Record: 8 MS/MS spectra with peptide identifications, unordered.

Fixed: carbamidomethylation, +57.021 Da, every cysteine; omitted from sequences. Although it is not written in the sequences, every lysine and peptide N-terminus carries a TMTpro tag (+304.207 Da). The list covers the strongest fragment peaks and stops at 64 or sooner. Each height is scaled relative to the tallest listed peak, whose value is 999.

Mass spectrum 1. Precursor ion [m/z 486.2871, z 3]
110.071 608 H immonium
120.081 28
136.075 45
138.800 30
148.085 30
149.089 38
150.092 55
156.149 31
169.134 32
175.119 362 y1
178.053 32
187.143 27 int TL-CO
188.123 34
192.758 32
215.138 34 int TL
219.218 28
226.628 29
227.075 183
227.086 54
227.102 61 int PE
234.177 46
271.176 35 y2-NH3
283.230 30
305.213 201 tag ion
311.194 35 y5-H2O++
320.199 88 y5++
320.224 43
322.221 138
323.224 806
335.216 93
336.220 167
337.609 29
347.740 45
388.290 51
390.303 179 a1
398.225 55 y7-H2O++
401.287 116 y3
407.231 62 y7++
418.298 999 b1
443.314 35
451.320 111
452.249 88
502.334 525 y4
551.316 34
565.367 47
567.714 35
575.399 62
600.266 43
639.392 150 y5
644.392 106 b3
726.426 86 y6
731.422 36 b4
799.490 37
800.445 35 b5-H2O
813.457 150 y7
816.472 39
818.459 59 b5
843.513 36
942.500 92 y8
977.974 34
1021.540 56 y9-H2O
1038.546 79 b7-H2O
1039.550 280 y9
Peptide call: LPESSHTLLR
Match confidence: 99%
Close rivals: -
Calculated mass: 1455.8370 Da | Precursor error: +1.7 ppm | Share of listed intensity explained: 62% | Observed mass: 1455.839 Da

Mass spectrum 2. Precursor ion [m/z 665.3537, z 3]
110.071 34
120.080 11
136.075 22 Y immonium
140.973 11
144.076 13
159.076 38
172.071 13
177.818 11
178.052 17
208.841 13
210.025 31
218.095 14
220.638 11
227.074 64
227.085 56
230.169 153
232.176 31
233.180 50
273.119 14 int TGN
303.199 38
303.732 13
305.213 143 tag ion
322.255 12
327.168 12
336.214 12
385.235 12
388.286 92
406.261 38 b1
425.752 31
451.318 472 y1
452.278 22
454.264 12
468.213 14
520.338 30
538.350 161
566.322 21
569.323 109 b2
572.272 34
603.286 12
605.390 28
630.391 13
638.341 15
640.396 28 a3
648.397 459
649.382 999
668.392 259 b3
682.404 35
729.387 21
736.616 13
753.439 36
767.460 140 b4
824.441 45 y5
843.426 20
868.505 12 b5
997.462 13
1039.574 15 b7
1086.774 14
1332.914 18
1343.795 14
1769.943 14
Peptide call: TYVVTGNMGSNDK
Match confidence: 99%
Close rivals: -
Calculated mass: 1993.0436 Da | Precursor error: -2.2 ppm | Share of listed intensity explained: 32% | Source protein: Desmoglein-1 (DSG1, Q02413) | Position in protein: 391-403 | Observed mass: 1993.039 Da

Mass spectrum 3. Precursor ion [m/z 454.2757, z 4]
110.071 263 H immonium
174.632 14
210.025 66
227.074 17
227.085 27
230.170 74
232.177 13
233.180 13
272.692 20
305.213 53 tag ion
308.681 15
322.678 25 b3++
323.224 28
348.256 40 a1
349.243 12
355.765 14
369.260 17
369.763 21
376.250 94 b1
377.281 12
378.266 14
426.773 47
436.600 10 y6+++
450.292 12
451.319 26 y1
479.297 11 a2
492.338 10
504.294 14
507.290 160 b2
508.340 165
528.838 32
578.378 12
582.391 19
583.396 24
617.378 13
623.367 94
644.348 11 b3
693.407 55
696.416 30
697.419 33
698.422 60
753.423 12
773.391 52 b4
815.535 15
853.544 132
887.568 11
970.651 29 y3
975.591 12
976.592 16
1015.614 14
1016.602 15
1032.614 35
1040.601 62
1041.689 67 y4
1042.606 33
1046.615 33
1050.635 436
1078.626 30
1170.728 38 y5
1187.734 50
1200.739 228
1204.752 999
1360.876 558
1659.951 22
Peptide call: AMHEASKK
Match confidence: 99%
Close rivals: -
Calculated mass: 1813.0702 Da | Precursor error: +1.9 ppm | Share of listed intensity explained: 19% | Source protein: Myc box-dependent-interacting protein 1 (Bin1, O08839) | Position in protein: 74-81 | Observed mass: 1813.074 Da

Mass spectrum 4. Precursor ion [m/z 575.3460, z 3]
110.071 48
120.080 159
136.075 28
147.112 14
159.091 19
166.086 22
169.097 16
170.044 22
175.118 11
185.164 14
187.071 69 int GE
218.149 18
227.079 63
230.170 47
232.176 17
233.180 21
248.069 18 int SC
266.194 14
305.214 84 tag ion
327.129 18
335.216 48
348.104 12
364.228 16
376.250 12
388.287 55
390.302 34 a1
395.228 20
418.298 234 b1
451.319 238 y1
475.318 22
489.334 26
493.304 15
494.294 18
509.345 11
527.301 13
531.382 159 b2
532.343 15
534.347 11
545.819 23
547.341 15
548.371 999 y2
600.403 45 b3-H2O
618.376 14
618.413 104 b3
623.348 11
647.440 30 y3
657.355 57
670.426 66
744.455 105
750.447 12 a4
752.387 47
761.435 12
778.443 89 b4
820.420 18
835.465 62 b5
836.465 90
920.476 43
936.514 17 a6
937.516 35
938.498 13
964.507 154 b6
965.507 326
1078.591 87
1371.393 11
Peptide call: ILSCGELVPK
Match confidence: 99%
Close rivals: -
Calculated mass: 1723.0199 Da | Precursor error: -2.2 ppm | Share of listed intensity explained: 56% | Source protein: Peptidyl-prolyl cis-trans isomerase G (Ppig, O55035) | Position in protein: 171-180 | Observed mass: 1723.016 Da

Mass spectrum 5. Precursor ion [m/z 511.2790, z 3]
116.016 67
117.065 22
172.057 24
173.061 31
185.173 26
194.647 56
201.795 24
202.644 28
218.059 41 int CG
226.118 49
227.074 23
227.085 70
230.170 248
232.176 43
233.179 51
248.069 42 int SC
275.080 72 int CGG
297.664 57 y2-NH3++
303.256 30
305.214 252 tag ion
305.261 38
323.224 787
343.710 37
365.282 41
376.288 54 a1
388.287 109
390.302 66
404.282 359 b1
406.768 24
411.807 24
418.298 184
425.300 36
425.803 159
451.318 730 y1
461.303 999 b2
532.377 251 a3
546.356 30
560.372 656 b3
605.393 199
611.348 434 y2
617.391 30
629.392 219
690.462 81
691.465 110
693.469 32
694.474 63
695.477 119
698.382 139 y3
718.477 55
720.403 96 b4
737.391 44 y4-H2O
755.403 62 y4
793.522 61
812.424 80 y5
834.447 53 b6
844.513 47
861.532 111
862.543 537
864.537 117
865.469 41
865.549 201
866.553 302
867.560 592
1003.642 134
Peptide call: VGVCGGSCK
Match confidence: 99%
Close rivals: -
Calculated mass: 1530.8144 Da | Precursor error: +0.5 ppm | Share of listed intensity explained: 45% | Observed mass: 1530.815 Da

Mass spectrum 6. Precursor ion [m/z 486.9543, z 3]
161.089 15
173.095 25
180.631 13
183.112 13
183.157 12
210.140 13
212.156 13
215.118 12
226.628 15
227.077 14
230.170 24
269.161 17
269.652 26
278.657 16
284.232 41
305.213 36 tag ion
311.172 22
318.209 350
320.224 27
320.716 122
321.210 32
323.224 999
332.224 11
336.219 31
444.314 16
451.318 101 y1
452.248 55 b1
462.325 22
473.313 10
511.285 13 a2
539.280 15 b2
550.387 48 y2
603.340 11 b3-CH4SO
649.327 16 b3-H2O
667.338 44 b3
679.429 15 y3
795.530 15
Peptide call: M(+15.99)SQLEVK
Match confidence: 90%
Close rivals: -
Calculated mass: 1457.8409 Da | Precursor error: +0.1 ppm | Share of listed intensity explained: 16% | Source protein: Desmoplakin (Dsp, F1LMV6) | Position in protein: 323-329 | Observed mass: 1457.841 Da

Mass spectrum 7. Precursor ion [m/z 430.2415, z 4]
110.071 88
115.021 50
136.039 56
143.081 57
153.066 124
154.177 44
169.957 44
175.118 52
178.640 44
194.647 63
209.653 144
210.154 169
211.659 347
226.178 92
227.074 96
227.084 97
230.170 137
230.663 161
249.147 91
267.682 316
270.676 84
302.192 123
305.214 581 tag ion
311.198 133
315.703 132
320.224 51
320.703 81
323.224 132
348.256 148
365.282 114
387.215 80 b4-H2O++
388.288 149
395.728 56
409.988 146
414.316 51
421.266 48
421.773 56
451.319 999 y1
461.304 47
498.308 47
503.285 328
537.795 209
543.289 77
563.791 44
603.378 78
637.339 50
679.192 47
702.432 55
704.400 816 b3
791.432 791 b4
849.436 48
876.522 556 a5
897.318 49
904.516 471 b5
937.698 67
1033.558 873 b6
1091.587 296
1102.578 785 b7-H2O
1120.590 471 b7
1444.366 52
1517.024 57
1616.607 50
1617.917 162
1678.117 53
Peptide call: RQDSLESM(+15.99)K
Match confidence: 95%
Close rivals: -
Calculated mass: 1716.9326 Da | Precursor error: +2.5 ppm | Share of listed intensity explained: 53% | Source protein: Desmoplakin (Dsp, F1LMV6) | Position in protein: 915-923 | Observed mass: 1716.937 Da

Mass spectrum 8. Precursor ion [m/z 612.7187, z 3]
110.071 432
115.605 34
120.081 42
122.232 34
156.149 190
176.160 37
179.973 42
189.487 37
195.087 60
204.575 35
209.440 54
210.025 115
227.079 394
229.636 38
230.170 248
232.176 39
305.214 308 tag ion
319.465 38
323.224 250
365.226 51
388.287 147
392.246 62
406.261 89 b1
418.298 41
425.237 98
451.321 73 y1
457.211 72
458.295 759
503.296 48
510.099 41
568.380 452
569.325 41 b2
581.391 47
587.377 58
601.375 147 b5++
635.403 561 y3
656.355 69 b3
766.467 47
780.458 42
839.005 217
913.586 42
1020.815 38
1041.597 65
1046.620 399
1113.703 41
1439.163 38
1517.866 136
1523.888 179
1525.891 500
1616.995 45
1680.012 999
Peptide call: TYSLKPSK
Match confidence: 90%
Close rivals: -
Calculated mass: 1835.1338 Da | Precursor error: +0.2 ppm | Share of listed intensity explained: 16% | Observed mass: 1835.134 Da

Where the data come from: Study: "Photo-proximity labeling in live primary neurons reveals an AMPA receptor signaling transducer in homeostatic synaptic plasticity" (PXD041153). Source species: Rattus norvegicus. Digest: trypsin. Mass spectrometer used: Orbitrap Exploris 480. Peaks come from MaxQuant's processed lists, in which most multiply charged fragments are given as 1+.